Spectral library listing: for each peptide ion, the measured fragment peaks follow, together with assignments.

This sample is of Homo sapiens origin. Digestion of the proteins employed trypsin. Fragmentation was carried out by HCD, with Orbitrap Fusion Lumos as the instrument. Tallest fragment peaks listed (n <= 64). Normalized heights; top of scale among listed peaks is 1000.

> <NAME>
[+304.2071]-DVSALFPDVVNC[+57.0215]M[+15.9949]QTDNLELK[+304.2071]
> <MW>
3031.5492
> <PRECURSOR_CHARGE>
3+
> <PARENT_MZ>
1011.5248
120.081, 111 (imm(F))
213.087, 175 (internal PD)
230.170, 65
275.081, 47 (internal NC[+57.0215])
276.101, 32 (internal M[+15.9949]Q)
284.160, 80
305.214, 63 (intact tag)
308.073, 31 (internal C[+57.0215]M[+15.9949])
312.155, 154 (internal PDV)
360.155, 40 (internal FPD)
388.287, 46
395.735, 45
411.223, 43 (internal PDVV)
418.298, 32
420.241, 122 (b1)
422.115, 34 (internal NC[+57.0215]M[+15.9949])
436.132, 33 (internal C[+57.0215]M[+15.9949]Q)
451.320, 539 (y1)
519.310, 84 (b2)
525.266, 38 (internal PDVVN)
548.372, 274
564.404, 409 (y2)
588.330, 35 (b3-H2O)
590.346, 32
606.341, 137 (b3)
649.384, 48 (a4)
659.368, 42 (b4-H2O)
663.399, 42
675.436, 64 (y3-H2O)
677.378, 485 (b4)
680.352, 30
680.854, 35
693.446, 365 (y3)
716.389, 28
729.887, 31
730.388, 38
762.467, 85 (a5)
764.397, 34
764.898, 37
789.460, 39
790.462, 905 (b5)
806.530, 148 (y4)
811.413, 30
821.441, 39
852.477, 28
904.542, 38
909.535, 138 (a6)
920.572, 133 (y5)
936.528, 56
937.530, 1000 (b6)
944.498, 34
1008.026, 35
1008.530, 71
1035.599, 162 (y6)
1108.593, 31
1119.623, 30 (y7-NH3)
1136.646, 160 (y7)
1149.609, 183 (b8)
1247.682, 42 (y8-NH3)
1248.678, 141 (b9)
1264.705, 57 (y8)
1347.744, 138 (b10)
1461.788, 50 (b11)
1621.816, 30 (b12)
How sure: 99%

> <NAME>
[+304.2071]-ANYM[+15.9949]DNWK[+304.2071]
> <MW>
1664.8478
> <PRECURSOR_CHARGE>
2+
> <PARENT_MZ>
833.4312
149.356, 26
149.362, 29
149.368, 53
149.375, 81
149.382, 34
149.388, 35
230.170, 149
233.180, 43
276.216, 26
305.214, 143 (intact tag)
348.256, 98 (a1)
376.251, 186 (b1)
388.288, 41
418.298, 33
451.320, 178 (y1)
462.299, 35 (a2)
490.294, 119 (b2)
625.362, 194 (a3)
637.399, 90 (y2)
653.357, 81 (b3)
736.393, 24 (b4-CH4SO)
751.441, 140 (y3)
766.413, 28
792.926, 56
793.420, 101
800.926, 28
801.431, 89 (parent-CH4SO^2+)
801.933, 1000
824.927, 25
825.419, 47
851.422, 93 (b5-CH4SO)
852.424, 101 (b5-CH4SO isotope)
866.468, 42 (y4)
867.472, 47
891.467, 29
915.418, 40 (b5)
949.504, 56 (y5-CH4SO)
965.464, 54 (b6-CH4SO)
966.466, 72
1029.462, 29 (b6)
1113.570, 47
1124.551, 31
1152.545, 73
1227.613, 59
1249.617, 24
1291.635, 71
1298.651, 35
1373.695, 55
1424.697, 30
1428.715, 34
1429.716, 65
1430.715, 76
1437.702, 35
1441.720, 139
1444.726, 39
1445.733, 153
1446.735, 286
1447.738, 360
1493.721, 27
1505.738, 74
1508.752, 24
1509.752, 68
1510.750, 120
1511.749, 142
How sure: 99%

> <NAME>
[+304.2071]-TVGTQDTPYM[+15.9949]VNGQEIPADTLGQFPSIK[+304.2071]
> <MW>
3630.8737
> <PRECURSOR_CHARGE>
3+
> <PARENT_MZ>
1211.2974
178.240, 36
186.087, 30 (internal GQ)
230.170, 31
233.128, 38
258.108, 35 (internal QE)
284.124, 104 (internal PAD)
300.129, 32 (internal NGQ)
305.214, 28 (intact tag)
315.130, 46 (internal GQE)
367.161, 75
374.747, 28 (y4^2+)
385.171, 77 (internal PADT)
406.261, 101 (b1)
408.158, 86 (internal PYM[+15.9949])
429.172, 58 (internal NGQE)
451.319, 344 (y1)
470.260, 30
480.244, 43
495.264, 38
498.255, 53 (internal PADTL)
504.270, 40
505.330, 122 (b2)
507.225, 41 (internal PYM[+15.9949]V)
562.351, 35 (b3)
564.403, 89 (y2)
572.302, 36
621.268, 44 (internal PYM[+15.9949]VN)
634.326, 31
651.435, 68 (y3)
663.398, 57 (b4)
678.291, 27 (internal PYM[+15.9949]VNG)
683.335, 92
698.840, 43
707.845, 28
730.475, 33 (y4-H2O)
742.476, 56
747.484, 37
748.488, 1000 (y4)
789.445, 36 (y12^2+)
791.457, 104 (b5)
802.409, 41
806.348, 28
812.392, 51
830.402, 68
895.556, 317 (y5)
906.483, 291 (b6)
935.391, 50
963.449, 28
971.962, 40
979.536, 44 (a7)
989.519, 74 (b7-H2O)
1007.531, 533 (b7)
1023.612, 28 (y6)
1080.635, 216 (y7)
1193.717, 30 (y8)
1194.721, 30 (y8 isotope)
1239.650, 32 (a9)
1267.646, 101 (b9)
1294.766, 28 (y9)
1414.680, 65 (b10)
1513.749, 42 (b11)
1514.751, 56 (b11 isotope)
1560.868, 30 (y12-NH3)
1577.880, 200 (y12)
How sure: 99%

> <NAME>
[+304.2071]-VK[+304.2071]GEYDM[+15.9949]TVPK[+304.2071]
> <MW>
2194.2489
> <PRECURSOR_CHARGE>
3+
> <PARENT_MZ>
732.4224
178.242, 40
208.108, 35
216.098, 38
230.170, 173
233.180, 38
305.214, 121 (intact tag)
313.150, 44
376.288, 53 (a1)
388.288, 71
393.255, 56
394.254, 54
404.282, 96 (b1)
418.795, 40 (b2^2+)
424.182, 35
433.272, 36
451.319, 338 (y1)
481.204, 77
483.800, 38
511.827, 103 (b4^2+)
548.372, 1000 (y2)
564.404, 47
579.362, 44
593.360, 36 (b5^2+)
619.372, 52 (internal K[+304.2071]GE)
621.425, 273
647.440, 90 (y3)
650.872, 243 (b6^2+)
668.335, 111
692.391, 76
700.861, 119
700.902, 74
704.460, 44
711.090, 314 (parent-CH4SO^3+)
723.406, 285
724.390, 82 (b7^2+)
726.753, 33 (parent-NH3^3+)
742.915, 141
748.487, 34 (y4)
765.908, 51 (b8-H2O^2+)
768.493, 99
774.914, 144 (b8^2+)
783.443, 43
792.449, 89
810.450, 50
815.944, 33
824.447, 58 (b9^2+)
831.525, 54 (y5-CH4SO)
869.538, 33
966.592, 98
985.563, 44
986.062, 101
988.069, 101
988.571, 166
1017.560, 59
1020.068, 74
1020.570, 106
1023.614, 91
1145.619, 35
1238.702, 41
1288.675, 36
1291.681, 43
1300.737, 42 (b6)
1428.774, 34
1493.766, 35
How sure: 99%

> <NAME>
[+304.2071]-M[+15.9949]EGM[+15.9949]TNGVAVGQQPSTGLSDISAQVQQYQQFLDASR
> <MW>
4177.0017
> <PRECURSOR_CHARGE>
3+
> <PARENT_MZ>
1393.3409
138.055, 187
143.588, 126
175.119, 357 (y1)
175.256, 119
178.241, 768
187.088, 129
228.134, 160 (internal QV)
229.130, 120
230.973, 144
262.150, 390 (y2)
291.237, 121
314.146, 163 (internal GQQ)
329.953, 143
333.187, 788 (y3)
436.181, 131
447.528, 143
448.214, 777 (y4)
452.248, 268 (b1)
456.207, 175
482.966, 148
488.677, 174
529.235, 474
555.764, 171 (y9-NH3^2+)
561.298, 683 (y5)
640.292, 165
658.302, 478
708.367, 593 (y6)
785.349, 199 (b4)
818.423, 173
820.392, 176
822.401, 157 (b5-CH4SO)
836.426, 619 (y7)
891.471, 144
913.480, 185
936.444, 191 (b6-CH4SO)
937.697, 161
947.456, 215 (y8-NH3)
964.483, 370 (y8)
965.965, 409
1000.434, 215 (b6)
1057.450, 259 (b7)
1091.086, 206
1092.530, 513 (b8-CH4SO)
1127.548, 905 (y9)
1156.527, 1000 (b8)
1163.566, 365 (b9-CH4SO)
1227.564, 632 (b9)
1255.604, 382 (y10)
1261.617, 157 (y23-NH3^2+)
1262.630, 517 (b10-CH4SO)
1270.122, 304 (y23^2+)
1318.668, 184
1325.649, 232 (y24-NH3^2+)
1326.632, 848 (b10)
1366.636, 173 (b11-NH3)
1377.416, 159
1383.663, 646 (b11)
1431.677, 211
1482.731, 592 (y12)
1575.773, 193 (b13-CH4SO)
1610.788, 219 (y13)
1639.768, 376 (b13)
1768.861, 461 (y15)
1944.375, 177
How sure: 99%

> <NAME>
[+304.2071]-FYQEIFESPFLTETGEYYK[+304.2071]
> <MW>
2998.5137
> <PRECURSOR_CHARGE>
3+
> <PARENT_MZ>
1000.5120
120.081, 262 (imm(F))
136.075, 133 (imm(Y))
159.091, 188
178.240, 172
178.246, 101
213.086, 72
217.133, 118 (internal PF-CO)
228.134, 68
230.170, 121
245.128, 162 (internal PF)
274.689, 68
305.214, 138 (intact tag)
358.213, 78 (internal PFL)
380.728, 88
388.287, 104
404.282, 178
418.299, 98
436.728, 81
451.319, 1000 (y1)
452.282, 87 (b1)
468.260, 68
493.270, 95
517.366, 146
548.372, 376
588.376, 68
614.383, 402 (y2)
615.346, 77 (b2)
645.424, 410
651.857, 125
661.401, 86
663.825, 163
743.403, 150 (b3)
753.411, 90
759.468, 104
760.453, 185
777.445, 236 (y3)
869.393, 151
872.446, 479 (b4)
874.499, 80
891.421, 85
905.522, 84
937.472, 271
944.497, 88
955.483, 118
963.508, 193 (y5)
965.185, 113
968.463, 204
983.554, 258
985.530, 472 (b5)
1004.595, 90
1064.558, 106 (y6)
1132.598, 124 (b6)
1188.615, 118
1261.640, 256 (b7)
1294.643, 73 (y8)
1295.650, 85 (y8 isotope)
1298.578, 109
1301.701, 80
1302.705, 92
1331.669, 88
1348.671, 198 (b8)
1349.675, 232 (b8 isotope)
1411.662, 69
1415.790, 97
How sure: 99%